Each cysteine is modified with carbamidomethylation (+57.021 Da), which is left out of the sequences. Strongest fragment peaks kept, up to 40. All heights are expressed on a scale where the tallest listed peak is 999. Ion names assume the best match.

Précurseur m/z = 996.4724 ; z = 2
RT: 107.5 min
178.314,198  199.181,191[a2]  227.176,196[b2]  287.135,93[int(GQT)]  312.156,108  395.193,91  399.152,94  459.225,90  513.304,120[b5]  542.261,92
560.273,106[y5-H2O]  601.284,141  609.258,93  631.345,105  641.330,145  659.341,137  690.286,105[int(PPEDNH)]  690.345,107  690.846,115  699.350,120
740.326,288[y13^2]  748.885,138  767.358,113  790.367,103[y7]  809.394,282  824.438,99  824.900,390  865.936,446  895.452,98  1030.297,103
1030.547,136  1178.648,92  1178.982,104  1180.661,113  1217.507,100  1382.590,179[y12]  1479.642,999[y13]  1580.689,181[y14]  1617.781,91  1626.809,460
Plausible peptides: {"LLGQTPPEDNHPDLSDML": "90%"}
Monoisotopic mass: 1990.9306 Da
Precursor error: -0.2 ppm
Matched intensity: 37%
Backbone bonds with an ion: 5 of 17
Protein match: N-acetyllactosaminide beta-1,3-N-acetylglucosaminyltransferase 2 (B3GNT2, Q9NY97)
Protein positions: 181-198
Order not fixed by the main ion series: G3-Q4, P7-H11, P12-L18

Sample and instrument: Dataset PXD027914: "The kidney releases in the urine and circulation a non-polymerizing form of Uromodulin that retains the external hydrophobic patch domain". Sample source (organism): Homo sapiens. Recorded for this sample: method: Orbitrap Fusion Lumos, chymotrypsin digest, EThcD. Enzyme: chymotrypsin. Fragmentation mode: HCD.